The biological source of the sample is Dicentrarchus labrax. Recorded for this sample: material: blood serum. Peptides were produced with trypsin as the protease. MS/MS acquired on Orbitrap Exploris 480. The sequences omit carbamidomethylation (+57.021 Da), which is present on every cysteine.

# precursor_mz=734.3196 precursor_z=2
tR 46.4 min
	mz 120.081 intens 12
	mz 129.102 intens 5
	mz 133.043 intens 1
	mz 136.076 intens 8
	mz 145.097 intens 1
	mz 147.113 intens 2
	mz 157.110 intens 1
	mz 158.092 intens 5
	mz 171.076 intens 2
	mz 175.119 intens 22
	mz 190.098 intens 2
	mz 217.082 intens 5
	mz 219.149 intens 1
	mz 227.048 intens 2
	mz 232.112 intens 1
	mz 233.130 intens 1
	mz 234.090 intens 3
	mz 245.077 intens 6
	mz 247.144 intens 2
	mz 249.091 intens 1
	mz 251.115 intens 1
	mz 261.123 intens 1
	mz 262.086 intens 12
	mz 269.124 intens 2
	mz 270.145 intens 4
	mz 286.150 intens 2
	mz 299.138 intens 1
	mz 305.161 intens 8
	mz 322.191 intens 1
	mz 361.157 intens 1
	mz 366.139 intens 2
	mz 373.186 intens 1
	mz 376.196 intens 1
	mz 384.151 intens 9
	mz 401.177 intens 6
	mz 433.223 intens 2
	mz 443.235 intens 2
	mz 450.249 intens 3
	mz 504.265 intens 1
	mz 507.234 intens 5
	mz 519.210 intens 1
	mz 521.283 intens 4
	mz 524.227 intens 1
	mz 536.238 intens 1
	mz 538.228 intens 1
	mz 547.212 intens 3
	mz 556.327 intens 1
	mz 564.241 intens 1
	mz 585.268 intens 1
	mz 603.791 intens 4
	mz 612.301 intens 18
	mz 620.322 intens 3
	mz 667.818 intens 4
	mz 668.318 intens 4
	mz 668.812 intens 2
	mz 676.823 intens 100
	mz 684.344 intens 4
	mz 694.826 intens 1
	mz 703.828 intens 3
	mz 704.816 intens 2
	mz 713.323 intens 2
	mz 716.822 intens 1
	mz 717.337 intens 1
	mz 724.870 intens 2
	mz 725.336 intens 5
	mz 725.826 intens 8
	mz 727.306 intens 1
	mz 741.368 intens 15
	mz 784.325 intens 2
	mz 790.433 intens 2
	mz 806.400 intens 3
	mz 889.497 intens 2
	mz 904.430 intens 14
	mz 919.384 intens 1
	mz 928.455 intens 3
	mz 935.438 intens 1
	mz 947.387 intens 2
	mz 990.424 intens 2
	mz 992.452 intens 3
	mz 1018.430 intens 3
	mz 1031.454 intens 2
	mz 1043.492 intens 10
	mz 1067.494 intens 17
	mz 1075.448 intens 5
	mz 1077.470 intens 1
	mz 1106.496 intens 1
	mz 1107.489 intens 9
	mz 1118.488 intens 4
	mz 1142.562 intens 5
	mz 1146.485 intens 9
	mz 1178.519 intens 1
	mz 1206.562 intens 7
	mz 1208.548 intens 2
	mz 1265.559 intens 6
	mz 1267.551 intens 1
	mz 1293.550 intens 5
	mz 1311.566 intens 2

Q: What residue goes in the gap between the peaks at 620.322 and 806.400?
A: Gap: 186.078 | Match: tryptophan (W) | Residue mass: 186.079

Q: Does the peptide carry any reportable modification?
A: Yes. To be listed: deamidation on N4 and oxidation on M11.

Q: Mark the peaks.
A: 175.119 y(1) +R, 507.234 y(4) +GQM[Oxidation], 620.322 y(5) +I, 806.400 y(6) +W, 935.438 y(7) +E, 992.452 y(8) +G, 1107.489 y(9) +N[Deamidated], 1206.562 y(10) +V, 603.791 y(10)^2, 262.086 b(2) +TC, 361.157 b(3) +V, 1018.430 b(9), 1146.485 b(10) +Q, 1293.550 b(11) +M[Oxidation], 157.110 y(1)-H2O, 158.092 y(1)-NH3, 443.235 y(4)-CH4SO, 1043.492 y(9)-CH4SO, 1142.562 y(10)-CH4SO, 234.090 a(2), 1118.488 a(10), 133.043 imm. C(cam)

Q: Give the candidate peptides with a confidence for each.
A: TCVN[Deamidated]GEWIGQM[Oxidation]R
Confidence: very strong
Next best: none close

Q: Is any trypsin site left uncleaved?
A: No site was missed.

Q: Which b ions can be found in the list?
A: b2, b3, b9, b10 and b11.

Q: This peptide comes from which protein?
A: Sushi domain-containing protein (A0A8C4NNZ1), residues 1052 to 1063 (other genes whose proteins hold it: 1).